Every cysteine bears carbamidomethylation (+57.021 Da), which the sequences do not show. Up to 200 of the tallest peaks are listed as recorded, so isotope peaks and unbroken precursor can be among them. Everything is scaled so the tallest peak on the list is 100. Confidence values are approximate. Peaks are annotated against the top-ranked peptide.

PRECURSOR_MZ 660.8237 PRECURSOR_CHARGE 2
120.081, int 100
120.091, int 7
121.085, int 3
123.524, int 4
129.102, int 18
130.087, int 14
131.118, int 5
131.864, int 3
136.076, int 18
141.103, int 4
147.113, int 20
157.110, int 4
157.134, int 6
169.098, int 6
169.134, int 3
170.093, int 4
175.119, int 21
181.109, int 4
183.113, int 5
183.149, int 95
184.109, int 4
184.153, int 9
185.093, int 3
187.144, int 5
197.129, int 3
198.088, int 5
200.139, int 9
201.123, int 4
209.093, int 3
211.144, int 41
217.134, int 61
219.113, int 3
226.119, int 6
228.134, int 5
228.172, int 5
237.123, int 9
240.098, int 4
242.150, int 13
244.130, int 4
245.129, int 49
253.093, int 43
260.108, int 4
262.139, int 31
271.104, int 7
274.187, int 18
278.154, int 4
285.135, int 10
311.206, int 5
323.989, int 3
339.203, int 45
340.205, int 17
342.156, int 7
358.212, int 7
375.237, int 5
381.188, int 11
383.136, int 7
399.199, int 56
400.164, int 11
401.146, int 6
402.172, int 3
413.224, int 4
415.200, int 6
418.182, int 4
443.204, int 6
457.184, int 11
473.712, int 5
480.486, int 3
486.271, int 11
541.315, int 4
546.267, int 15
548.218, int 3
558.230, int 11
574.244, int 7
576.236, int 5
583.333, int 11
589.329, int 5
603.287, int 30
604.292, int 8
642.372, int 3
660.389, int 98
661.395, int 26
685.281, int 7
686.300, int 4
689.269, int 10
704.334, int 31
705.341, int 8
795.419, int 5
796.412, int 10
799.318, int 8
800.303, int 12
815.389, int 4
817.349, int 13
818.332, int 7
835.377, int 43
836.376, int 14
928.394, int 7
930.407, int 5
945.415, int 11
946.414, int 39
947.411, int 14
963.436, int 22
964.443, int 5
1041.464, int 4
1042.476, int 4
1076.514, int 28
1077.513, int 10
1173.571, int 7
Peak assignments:
120.081  Imm-F
121.085  Imm-F iso1
129.102  y1-H2O
130.087  y1-NH3
147.113  y1
183.149  int(PL-CO)
184.153  int(PL-CO) iso1
211.144  int(PL)
217.134  a2
242.150  int(LQ)
244.130  y2-H2O
245.129  b2
253.093  int(HD)
260.108  int(QM)
262.139  y2
285.135  int(FH)
339.203  int(PLQ)
340.205  int(PLQ) iso1
342.156  int(GFH)
358.212  b3
381.188  y3-H2O
399.199  y3
400.164  int(FHD)
443.204  int(TGFH)
457.184  int(GFHD)
473.712  y8-NH3 2+
486.271  b4
546.267  y4
603.287  y5
604.292  y5 iso1
704.334  y6
705.341  y6 iso1
835.377  y7
836.376  y7 iso1
946.414  y8-NH3
947.411  y8-NH3 iso1
963.436  y8
964.443  y8 iso1
1076.514  y9
1077.513  y9 iso1
1173.571  y10
Top hit: FPLQMTGFHDK
Match probability: 99%
Calculated mass: 1319.6332 Da
Mass error: -0.3 ppm
Share of listed intensity explained: 65%
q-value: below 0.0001
Organism: Proteus mirabilis
Precursor neutral mass: 1319.633 Da
Stretches of unproven order: none

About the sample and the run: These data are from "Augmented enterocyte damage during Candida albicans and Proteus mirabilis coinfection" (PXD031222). The study's record names Candida albicans and Proteus mirabilis HI4320. The study asks why coinfection of enterocytes with Candida albicans and Proteus mirabilis causes more host cell damage than either microbe alone. For proteomics, P. mirabilis was grown in plain cell culture medium (KBM) or in Candida-conditioned KBM (CCM) for 5 h. Bacterial pellets (proteome) and supernatants (secretome) were analysed to compare hemolysin HpmA abundance. Conditions of this sample: strain: HI4320; medium: KBM cell culture medium; treatment: none (unconditioned medium); time: 5 h. enzyme=trypsin. Instrument: Q Exactive HF.